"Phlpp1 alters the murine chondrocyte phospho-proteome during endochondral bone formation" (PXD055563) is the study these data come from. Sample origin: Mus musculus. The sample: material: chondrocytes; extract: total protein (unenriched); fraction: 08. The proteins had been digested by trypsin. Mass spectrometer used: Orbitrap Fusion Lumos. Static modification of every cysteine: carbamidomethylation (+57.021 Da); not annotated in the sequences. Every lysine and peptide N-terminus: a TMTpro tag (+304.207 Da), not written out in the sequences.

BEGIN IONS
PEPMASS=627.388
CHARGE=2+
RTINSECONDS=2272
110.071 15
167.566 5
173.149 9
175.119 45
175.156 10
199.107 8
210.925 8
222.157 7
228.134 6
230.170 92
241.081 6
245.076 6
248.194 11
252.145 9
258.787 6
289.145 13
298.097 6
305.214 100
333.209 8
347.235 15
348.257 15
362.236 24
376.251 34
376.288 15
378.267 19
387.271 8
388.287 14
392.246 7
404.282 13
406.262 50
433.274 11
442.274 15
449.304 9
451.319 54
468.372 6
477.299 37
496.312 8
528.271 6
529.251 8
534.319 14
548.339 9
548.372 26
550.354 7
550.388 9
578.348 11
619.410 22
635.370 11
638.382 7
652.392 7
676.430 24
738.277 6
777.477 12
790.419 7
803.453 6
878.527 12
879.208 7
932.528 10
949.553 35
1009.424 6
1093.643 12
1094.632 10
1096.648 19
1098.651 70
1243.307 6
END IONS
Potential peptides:
* ATGTAPK (98%)
Calculated mass: 1252.7636 Da | Matched intensity: 32% | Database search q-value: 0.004 | Organism: Mus musculus | Neutral mass: 1252.761 Da
Marked peaks:
305.214  intact tag
348.257  a(1)
376.251  b(1)
449.304  a(2)
451.319  y(1)
477.299  b(2)
534.319  b(3)
548.372  y(2)
619.410  y(3)
635.370  b(4)
777.477  y(5)
803.453  b(6)
878.527  y(6)